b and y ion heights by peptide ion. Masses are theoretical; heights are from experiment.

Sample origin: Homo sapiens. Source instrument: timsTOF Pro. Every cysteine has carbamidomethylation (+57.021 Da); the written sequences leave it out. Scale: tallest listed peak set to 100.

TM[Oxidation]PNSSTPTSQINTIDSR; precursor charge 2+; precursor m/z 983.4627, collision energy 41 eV
591.31; 100.0 <y5>
547.22; 92.0 <b5>
262.15; 90.9 <y2>
1231.63; 72.7 <y11>
735.30; 65.9 <b7>
634.25; 54.5 <b6>
377.18; 51.1 <y3>
490.26; 51.1 <y4>
818.44; 50.0 <y7>
705.35; 47.7 <y6>
946.50; 47.7 <y8>
1033.53; 42.0 <y9>
832.35; 33.0 <b8>
933.40; 29.5 <b9>
1020.43; 27.3 <b10>
460.19; 11.4 <b4>
1332.68; 11.4 <y12>

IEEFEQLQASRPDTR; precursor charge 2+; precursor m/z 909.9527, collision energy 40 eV
276.17; 100.0 <y2>
731.38; 73.2 <y6>
488.25; 70.6 <y4>
372.18; 62.5 <b3>
776.35; 50.9 <b6>
802.42; 46.4 <y7>
519.24; 37.5 <b4>
1543.74; 17.9 <b13>

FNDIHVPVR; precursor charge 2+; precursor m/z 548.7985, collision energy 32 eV
371.24; 100.0 <y3>
835.48; 83.0 <y7>
726.36; 64.8 <b6>
377.15; 56.8 <b3>
607.37; 52.3 <y5>
823.41; 47.7 <b7>
262.12; 39.8 <b2>
470.31; 30.7 <y4>
627.29; 27.3 <b5>
720.45; 23.9 <y6>

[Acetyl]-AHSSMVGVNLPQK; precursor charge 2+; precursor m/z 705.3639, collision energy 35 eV
372.22; 100.0 <y3>
338.15; 52.1 <b3>
251.11; 46.6 <b2>
556.22; 46.0 <b5>
1159.61; 41.1 <y11>
485.31; 40.5 <y4>
1072.58; 39.3 <y10>
655.29; 35.6 <b6>
755.44; 33.7 <y7>
599.35; 33.1 <y5>
811.38; 33.1 <b8>
985.55; 27.6 <y9>
925.42; 25.1 <b9>
854.51; 23.3 <y8>
698.42; 19.0 <y6>
1038.50; 18.4 <b10>
712.31; 14.7 <b7>

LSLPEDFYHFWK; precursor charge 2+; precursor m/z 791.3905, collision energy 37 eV
333.19; 100.0 <y2>
780.38; 78.6 <y5>
1171.52; 77.5 <y8>
480.26; 74.5 <y3>
617.32; 59.2 <y4>
655.33; 56.1 <b6>
1042.48; 55.1 <y7>
1468.69; 46.9 <y11>
1268.57; 44.9 <y9>
411.26; 43.9 <b4>
927.45; 38.8 <y6>
802.40; 23.5 <b7>
1102.52; 12.2 <b9>
1381.66; 12.2 <y10>
1249.59; 11.2 <b10>
965.46; 10.2 <b8>